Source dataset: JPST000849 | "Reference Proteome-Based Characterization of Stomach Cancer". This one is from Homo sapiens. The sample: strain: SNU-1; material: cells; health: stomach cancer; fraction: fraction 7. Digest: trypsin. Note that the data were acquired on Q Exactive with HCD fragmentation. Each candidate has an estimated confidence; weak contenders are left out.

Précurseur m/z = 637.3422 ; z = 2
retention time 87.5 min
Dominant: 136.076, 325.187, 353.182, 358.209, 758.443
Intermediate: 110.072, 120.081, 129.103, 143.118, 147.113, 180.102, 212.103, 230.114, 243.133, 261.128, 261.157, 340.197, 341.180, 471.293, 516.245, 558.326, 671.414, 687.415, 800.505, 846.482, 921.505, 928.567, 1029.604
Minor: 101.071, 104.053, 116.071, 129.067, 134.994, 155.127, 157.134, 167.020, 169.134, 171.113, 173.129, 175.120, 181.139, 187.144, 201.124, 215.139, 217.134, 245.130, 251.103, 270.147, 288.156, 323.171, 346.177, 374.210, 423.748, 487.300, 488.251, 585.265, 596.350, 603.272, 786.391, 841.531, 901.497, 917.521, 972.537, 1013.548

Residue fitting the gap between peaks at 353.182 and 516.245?
Observed 163.063, residue mass 163.063, matched to tyrosine (Y).

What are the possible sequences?
(pyro)-QAGLYSISLPNK (confidence 0.99)

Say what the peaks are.
147.11	y1
261.16	y2
358.21	y3
471.29	y4
558.33	y5
671.41	y6
758.44	y7
921.51	y8
353.18	b4
516.25	b5
603.27	b6
129.10	y1-H2O
340.20	y3-H2O
341.18	y3-NH3
585.27	b6-H2O
212.10	a3
325.19	a4
488.25	a5
129.07	internal AG
143.12	internal GL-CO
171.11	internal GL
173.13	internal SI-CO
201.12	internal SI
251.10	internal YS
270.15	internal SIS-H2O
288.16	internal SIS
101.07	imm. Q
136.08	imm. Y